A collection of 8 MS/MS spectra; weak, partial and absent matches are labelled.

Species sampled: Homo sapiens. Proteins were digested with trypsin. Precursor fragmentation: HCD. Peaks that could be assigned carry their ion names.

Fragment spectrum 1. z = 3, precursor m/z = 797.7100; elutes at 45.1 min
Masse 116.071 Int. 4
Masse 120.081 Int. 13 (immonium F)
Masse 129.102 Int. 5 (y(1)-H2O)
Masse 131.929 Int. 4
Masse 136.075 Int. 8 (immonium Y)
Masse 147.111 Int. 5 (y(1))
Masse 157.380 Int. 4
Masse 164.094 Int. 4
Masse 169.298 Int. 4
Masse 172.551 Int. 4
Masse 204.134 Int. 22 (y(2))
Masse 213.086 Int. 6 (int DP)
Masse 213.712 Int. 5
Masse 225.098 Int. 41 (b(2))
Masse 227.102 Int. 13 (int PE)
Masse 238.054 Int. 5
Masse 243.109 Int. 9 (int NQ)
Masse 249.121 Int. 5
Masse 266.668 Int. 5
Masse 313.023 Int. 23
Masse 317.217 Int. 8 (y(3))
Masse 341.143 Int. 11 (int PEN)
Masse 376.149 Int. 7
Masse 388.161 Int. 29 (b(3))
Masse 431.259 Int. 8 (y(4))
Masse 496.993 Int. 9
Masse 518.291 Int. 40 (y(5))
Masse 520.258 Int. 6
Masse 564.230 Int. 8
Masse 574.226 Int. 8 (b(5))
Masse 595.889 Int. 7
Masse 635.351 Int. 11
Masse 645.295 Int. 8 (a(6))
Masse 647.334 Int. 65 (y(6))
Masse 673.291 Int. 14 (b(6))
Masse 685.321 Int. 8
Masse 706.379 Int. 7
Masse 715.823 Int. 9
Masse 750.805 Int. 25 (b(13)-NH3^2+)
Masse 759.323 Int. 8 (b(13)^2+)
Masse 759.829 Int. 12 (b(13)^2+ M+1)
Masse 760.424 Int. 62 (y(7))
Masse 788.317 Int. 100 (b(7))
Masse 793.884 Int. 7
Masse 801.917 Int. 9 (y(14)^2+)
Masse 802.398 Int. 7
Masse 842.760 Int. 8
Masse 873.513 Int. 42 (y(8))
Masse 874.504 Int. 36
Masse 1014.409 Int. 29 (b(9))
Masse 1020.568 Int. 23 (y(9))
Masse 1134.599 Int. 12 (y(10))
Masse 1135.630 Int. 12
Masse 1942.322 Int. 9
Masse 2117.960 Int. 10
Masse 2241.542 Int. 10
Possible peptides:
1. SHYADVDPENQNFLLESNLGK as its M+1 isotope	very low
2. SHYADVDPEN[+0.9840]QNFLLESNLGK	very low
3. SHYADVDPENQ[+0.9840]NFLLESNLGK	very low

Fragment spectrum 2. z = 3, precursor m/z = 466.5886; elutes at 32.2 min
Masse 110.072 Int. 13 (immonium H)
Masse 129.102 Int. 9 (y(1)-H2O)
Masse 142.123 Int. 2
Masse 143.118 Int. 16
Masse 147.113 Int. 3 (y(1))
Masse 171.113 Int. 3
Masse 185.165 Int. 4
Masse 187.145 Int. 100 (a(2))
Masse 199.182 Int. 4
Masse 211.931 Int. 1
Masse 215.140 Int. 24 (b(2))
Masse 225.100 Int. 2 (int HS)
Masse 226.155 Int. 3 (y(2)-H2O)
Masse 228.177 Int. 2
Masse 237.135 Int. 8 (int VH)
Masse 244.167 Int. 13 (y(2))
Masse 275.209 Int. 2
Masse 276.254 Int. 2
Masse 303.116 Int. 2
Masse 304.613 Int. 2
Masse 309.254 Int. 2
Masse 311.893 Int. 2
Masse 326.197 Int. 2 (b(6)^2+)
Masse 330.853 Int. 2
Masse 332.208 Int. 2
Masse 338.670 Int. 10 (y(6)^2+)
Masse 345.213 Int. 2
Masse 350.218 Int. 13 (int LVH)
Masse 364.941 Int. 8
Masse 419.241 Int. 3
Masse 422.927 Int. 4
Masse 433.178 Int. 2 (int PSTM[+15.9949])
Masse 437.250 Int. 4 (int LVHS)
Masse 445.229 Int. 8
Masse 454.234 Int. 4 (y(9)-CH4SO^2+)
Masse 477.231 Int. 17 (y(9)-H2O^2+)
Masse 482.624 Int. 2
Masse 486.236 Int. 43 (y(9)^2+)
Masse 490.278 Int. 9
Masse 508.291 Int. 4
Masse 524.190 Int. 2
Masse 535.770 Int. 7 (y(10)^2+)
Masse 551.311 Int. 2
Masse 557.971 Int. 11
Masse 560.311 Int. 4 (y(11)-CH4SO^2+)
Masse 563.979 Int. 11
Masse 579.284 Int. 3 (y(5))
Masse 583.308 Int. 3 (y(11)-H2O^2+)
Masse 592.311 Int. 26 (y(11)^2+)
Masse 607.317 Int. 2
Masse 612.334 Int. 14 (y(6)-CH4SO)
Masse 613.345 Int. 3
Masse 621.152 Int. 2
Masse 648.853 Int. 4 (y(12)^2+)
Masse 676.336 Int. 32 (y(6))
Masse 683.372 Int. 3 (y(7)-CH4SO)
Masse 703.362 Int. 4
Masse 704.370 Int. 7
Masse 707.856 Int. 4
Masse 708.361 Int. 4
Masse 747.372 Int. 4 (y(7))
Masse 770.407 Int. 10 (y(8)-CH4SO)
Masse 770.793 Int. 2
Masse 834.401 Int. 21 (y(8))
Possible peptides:
1. TLLVHSAPSTM[+15.9949]PK	high

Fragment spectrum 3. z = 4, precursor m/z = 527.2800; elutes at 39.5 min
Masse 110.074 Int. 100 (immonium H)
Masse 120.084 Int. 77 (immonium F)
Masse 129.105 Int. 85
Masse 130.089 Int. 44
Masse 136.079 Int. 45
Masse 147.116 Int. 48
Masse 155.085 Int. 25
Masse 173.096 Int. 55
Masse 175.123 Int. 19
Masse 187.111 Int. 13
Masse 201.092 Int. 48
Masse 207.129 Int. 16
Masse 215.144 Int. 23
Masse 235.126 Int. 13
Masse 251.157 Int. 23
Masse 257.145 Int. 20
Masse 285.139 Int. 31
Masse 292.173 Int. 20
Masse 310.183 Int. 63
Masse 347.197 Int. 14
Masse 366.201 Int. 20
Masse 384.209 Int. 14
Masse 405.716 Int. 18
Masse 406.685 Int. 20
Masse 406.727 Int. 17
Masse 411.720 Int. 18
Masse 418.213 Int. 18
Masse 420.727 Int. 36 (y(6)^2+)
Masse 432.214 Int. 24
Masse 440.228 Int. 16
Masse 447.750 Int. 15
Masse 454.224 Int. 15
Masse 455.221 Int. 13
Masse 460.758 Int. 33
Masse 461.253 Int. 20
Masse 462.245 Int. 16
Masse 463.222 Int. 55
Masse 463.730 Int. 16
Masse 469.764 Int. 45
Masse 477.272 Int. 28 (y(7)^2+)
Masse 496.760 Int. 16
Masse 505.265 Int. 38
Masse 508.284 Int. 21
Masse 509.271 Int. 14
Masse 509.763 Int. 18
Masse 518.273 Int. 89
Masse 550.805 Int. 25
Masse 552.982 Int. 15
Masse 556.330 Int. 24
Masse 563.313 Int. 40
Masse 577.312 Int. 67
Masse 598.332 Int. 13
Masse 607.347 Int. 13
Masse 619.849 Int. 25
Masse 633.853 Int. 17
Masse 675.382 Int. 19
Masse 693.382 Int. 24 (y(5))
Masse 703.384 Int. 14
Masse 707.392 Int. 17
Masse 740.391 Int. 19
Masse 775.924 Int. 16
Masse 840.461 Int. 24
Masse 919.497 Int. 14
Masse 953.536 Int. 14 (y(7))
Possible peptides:
1. AELHSRPQPHIFHFVYK	low

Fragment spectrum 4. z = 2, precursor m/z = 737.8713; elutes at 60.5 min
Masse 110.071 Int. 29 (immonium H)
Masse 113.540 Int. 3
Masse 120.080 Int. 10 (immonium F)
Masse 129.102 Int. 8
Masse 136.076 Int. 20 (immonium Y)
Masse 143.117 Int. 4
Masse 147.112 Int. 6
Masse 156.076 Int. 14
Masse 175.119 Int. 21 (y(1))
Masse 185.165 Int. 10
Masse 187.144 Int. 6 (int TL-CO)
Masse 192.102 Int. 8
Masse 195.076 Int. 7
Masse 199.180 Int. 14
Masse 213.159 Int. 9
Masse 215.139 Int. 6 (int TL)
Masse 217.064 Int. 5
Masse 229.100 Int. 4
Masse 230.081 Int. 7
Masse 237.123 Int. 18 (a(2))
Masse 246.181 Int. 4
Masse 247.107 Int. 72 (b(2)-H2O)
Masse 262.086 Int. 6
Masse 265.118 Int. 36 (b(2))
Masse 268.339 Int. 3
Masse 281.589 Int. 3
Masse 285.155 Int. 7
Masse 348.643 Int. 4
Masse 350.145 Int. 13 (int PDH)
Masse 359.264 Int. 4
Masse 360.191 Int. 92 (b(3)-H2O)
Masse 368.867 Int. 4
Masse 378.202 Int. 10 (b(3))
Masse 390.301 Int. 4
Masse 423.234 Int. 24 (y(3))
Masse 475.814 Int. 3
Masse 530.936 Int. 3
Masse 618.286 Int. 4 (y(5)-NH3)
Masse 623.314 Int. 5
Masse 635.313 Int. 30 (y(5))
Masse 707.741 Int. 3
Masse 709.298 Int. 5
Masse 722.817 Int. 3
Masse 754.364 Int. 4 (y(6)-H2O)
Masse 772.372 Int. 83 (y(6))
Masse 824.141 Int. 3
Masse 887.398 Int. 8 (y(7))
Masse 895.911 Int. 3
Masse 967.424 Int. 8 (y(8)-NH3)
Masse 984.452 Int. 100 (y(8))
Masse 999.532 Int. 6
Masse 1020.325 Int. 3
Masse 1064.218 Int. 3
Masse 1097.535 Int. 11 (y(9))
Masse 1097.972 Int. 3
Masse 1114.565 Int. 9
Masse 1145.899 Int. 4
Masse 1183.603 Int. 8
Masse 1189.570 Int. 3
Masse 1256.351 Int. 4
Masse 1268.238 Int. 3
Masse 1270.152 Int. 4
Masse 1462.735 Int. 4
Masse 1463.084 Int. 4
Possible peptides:
1. YTLIPDHPDFTR	high

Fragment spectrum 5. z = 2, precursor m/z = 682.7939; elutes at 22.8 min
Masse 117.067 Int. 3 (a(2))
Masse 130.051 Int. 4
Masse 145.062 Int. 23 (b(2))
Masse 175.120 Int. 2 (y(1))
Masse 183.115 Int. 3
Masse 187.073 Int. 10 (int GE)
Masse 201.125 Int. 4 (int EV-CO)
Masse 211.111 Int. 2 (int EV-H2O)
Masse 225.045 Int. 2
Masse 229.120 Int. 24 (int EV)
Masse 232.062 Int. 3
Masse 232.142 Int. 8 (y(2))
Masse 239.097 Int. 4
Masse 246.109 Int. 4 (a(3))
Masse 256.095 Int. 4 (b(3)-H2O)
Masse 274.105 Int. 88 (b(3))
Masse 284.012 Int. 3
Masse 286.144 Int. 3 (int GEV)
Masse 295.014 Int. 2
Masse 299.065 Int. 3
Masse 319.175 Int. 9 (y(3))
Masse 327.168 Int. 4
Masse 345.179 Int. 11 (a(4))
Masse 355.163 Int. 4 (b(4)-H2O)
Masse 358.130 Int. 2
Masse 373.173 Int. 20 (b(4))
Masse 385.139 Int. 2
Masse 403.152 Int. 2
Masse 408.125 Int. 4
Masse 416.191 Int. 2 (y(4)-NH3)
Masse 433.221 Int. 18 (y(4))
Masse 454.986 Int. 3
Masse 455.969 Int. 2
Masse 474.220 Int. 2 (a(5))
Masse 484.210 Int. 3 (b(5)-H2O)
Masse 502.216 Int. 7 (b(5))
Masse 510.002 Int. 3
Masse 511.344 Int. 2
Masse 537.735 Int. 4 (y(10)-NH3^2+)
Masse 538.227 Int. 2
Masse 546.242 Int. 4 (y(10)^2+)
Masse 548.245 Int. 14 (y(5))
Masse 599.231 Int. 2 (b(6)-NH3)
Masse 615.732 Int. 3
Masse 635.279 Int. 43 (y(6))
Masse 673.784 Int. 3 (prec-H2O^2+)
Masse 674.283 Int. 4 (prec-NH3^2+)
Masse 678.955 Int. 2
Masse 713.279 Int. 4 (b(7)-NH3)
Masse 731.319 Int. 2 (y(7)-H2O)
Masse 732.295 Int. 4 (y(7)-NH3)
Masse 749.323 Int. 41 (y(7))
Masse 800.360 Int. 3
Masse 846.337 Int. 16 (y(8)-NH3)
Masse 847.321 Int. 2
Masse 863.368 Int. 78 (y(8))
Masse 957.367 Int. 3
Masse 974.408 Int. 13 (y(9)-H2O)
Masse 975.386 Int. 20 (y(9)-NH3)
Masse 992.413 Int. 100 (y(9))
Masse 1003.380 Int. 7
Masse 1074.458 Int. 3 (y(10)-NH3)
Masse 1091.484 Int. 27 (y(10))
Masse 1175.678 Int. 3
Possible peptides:
1. SGEVENNSDNSGR	high

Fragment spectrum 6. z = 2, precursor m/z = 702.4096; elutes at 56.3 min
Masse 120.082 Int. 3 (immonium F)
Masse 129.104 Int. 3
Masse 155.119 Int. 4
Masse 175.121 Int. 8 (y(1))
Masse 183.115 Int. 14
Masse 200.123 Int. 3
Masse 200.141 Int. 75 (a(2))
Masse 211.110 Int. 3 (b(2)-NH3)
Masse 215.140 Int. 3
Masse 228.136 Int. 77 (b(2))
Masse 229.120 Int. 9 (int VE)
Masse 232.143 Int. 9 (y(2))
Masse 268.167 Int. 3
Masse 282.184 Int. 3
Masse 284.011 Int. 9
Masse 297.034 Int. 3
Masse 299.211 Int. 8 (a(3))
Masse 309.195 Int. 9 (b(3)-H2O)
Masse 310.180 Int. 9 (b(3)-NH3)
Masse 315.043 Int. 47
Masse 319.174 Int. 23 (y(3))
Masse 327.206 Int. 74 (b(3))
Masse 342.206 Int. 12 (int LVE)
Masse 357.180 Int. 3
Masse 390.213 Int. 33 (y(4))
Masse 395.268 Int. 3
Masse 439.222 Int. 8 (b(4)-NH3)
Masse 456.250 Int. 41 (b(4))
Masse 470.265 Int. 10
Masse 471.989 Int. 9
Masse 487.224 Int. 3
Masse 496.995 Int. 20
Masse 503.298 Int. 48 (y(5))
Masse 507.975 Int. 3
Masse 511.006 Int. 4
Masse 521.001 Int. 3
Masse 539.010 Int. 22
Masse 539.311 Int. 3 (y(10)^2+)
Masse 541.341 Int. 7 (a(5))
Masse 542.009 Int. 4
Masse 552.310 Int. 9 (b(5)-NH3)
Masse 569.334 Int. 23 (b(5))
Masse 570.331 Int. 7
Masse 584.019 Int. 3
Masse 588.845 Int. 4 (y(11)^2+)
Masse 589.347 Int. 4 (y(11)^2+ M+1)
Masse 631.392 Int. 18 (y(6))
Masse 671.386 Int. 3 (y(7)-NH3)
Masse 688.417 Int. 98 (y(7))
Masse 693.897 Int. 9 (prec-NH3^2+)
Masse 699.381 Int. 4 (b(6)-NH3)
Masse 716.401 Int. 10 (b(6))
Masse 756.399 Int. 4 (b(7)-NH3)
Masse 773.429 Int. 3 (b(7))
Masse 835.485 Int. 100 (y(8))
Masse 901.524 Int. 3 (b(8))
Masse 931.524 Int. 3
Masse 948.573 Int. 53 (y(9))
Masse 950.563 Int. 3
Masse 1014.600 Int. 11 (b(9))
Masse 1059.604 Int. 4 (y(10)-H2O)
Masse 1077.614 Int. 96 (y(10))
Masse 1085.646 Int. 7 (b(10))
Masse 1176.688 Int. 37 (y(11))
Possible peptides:
1. NLVELFGKLASGR	high

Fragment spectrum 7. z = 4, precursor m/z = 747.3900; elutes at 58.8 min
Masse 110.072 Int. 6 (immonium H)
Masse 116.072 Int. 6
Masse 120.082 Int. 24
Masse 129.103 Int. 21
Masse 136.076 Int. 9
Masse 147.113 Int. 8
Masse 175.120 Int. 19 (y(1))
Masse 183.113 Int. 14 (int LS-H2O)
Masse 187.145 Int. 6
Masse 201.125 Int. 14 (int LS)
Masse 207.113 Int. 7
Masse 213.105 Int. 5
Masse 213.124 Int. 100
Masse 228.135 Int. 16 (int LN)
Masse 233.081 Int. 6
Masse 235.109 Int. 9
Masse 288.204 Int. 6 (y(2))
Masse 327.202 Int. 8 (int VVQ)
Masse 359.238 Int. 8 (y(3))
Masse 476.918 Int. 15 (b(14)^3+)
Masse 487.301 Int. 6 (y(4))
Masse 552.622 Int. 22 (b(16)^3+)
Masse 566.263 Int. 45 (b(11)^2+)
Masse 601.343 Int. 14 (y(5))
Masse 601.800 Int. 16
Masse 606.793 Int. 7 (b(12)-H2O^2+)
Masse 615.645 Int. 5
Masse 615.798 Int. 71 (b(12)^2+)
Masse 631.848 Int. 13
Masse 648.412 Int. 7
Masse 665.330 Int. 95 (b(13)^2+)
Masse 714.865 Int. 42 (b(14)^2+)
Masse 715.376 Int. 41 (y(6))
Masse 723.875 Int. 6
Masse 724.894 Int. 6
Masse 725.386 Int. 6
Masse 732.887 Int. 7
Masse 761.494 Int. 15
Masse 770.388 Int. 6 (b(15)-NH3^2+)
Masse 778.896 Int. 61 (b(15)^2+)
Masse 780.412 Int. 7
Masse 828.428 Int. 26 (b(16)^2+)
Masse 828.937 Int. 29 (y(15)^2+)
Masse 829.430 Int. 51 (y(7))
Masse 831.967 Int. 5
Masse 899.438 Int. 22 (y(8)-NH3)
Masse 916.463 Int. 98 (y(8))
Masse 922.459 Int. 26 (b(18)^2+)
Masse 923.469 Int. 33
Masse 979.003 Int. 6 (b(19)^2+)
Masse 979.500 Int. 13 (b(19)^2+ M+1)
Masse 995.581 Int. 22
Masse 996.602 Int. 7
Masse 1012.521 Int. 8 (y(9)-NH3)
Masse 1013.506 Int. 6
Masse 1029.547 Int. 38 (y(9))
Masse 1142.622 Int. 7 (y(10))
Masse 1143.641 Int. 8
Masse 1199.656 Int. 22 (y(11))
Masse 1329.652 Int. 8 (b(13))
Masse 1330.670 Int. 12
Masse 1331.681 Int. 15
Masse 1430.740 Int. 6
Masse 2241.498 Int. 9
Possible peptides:
1. HVDAHATLNDGVVVQVMGLLSNNNQALR as its M+1 isotope	fairly high

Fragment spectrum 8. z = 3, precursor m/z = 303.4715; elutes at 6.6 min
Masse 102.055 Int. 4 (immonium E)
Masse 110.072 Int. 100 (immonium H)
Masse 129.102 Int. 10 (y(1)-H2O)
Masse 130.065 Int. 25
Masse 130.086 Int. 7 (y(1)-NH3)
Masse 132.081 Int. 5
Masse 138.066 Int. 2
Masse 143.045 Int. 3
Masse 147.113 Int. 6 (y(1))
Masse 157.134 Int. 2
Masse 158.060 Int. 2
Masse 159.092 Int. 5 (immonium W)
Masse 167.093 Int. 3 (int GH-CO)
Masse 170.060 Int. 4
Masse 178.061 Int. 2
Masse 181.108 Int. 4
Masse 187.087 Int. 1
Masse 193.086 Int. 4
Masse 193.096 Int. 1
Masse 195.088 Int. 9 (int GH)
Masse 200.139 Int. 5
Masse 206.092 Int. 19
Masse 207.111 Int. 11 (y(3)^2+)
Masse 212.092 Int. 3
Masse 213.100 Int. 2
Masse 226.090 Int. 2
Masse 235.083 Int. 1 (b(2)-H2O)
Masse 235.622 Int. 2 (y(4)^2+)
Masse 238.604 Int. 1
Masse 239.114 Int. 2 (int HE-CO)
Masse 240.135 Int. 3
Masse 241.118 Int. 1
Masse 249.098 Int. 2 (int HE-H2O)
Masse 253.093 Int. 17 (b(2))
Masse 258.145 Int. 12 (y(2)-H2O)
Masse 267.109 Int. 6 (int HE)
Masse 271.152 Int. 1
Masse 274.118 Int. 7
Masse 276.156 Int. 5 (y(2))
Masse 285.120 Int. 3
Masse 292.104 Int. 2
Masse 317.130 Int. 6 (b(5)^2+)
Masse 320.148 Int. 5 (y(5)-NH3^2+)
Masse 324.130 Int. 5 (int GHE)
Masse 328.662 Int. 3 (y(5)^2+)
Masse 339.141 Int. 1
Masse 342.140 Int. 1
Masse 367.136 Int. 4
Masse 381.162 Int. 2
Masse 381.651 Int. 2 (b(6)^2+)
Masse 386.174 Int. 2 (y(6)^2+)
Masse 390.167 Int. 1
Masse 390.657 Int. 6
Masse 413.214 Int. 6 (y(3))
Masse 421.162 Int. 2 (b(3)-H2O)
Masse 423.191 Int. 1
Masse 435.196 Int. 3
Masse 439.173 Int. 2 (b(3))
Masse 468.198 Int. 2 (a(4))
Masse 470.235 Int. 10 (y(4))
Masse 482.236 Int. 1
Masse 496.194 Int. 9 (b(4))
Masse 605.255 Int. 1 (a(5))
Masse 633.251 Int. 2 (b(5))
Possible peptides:
1. HDWGHEK	high